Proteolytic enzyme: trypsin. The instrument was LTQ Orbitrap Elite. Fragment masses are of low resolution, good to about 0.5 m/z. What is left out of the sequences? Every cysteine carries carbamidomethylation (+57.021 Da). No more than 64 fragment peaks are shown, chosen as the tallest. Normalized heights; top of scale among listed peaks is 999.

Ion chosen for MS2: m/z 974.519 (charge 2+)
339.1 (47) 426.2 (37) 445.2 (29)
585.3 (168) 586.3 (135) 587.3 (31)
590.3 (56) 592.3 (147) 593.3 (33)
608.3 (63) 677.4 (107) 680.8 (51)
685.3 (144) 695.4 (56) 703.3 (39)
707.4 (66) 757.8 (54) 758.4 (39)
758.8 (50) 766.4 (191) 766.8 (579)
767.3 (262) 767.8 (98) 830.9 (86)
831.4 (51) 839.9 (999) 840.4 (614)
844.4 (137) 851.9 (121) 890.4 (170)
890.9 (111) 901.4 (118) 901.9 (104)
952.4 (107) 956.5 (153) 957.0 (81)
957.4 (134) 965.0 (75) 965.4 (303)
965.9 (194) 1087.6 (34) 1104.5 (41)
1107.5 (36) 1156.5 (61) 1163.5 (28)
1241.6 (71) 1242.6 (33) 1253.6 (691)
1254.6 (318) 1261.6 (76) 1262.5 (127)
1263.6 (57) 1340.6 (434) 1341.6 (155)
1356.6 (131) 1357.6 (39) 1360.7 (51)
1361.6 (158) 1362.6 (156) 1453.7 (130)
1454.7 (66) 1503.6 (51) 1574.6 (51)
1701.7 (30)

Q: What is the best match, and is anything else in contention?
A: APTPQLSPAQLHDFAGAVK (99%)

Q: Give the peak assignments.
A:
839.9 → y_16²⁺
1253.6 → y_12
1340.6 → y_13
1254.6 → y_12 13C
965.4 → parent-H2O²⁺
890.4 → y_17²⁺
1341.6 → y_13 13C
592.3 → y_6
844.4 → y_8
957.4 → y_9
1356.6 → b_13
1453.7 → y_14
851.9 → b_17²⁺
901.4 → b_18²⁺
677.4 → b_7-H2O
830.9 → y_16-H2O²⁺
1241.6 → b_12
1454.7 → y_14 13C
707.4 → y_7
608.3 → b_6
1156.5 → y_11
590.3 → b_6-H2O
695.4 → b_7
1503.6 → b_14
1574.6 → b_15
339.1 → a_4
1104.5 → b_11
1357.6 → b_13 13C
1087.6 → b_11-NH3
593.3 → y_6 13C
1242.6 → b_12 13C
445.2 → y_5

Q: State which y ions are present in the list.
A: y5, y6, y7, y8, y9, y11, y12, y13, y14, y16 and y17.